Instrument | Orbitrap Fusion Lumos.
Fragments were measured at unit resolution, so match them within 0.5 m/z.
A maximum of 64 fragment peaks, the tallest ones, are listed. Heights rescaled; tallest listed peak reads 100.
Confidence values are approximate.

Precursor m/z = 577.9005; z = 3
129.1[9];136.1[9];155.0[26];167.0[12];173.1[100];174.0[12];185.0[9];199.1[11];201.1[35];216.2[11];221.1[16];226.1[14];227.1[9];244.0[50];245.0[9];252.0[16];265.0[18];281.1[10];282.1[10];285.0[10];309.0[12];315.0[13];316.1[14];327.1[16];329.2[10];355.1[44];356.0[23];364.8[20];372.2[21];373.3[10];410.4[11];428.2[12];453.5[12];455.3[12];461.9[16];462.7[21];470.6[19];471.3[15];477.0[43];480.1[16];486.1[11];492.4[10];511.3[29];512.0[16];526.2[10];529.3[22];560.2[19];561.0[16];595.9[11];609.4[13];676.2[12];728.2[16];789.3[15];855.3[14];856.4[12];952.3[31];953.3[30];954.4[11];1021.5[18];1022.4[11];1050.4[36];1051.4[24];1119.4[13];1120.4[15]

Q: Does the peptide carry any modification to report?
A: Yes, this peptide carries phosphorylation on S8 and phosphorylation on T13.

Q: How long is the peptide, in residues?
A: 16 amino acid residues.

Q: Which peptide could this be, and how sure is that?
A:
1. AEDGAAPS[Phospho]PSSET[Phospho]PKK (very likely, 85%)
2. AEDGAAPS[Phospho]PSSET[Phospho]KPK (long shot, 5%)
Two adjacent residues could be the other way round.

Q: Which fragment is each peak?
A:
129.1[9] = none;136.1[9] = none;155.0[26] = none;167.0[12] = none;173.1[100] = a2;174.0[12] = none;185.0[9] = none;199.1[11] = none;201.1[35] = b2;216.2[11] = none;221.1[16] = none;226.1[14] = none;227.1[9] = none;244.0[50] = none;245.0[9] = none;252.0[16] = none;265.0[18] = none;281.1[10] = none;282.1[10] = none;285.0[10] = none;309.0[12] = none;315.0[13] = none;316.1[14] = b3;327.1[16] = none;329.2[10] = none;355.1[44] = b4-H2O;356.0[23] = none;364.8[20] = none;372.2[21] = y3;373.3[10] = none;410.4[11] = none;428.2[12] = none;453.5[12] = none;455.3[12] = y4-H3PO4;461.9[16] = none;462.7[21] = none;470.6[19] = none;471.3[15] = none;477.0[43] = b11-H3PO4^2 or y8^2;480.1[16] = none;486.1[11] = none;492.4[10] = none;511.3[29] = none;512.0[16] = none;526.2[10] = none;529.3[22] = none;560.2[19] = none;561.0[16] = none;595.9[11] = y11-H3PO4^2;609.4[13] = y10^2;676.2[12] = none;728.2[16] = none;789.3[15] = none;855.3[14] = none;856.4[12] = none;952.3[31] = b11-H3PO4;953.3[30] = none;954.4[11] = none;1021.5[18] = none;1022.4[11] = none;1050.4[36] = b11;1051.4[24] = b11 isotope;1119.4[13] = none;1120.4[15] = y9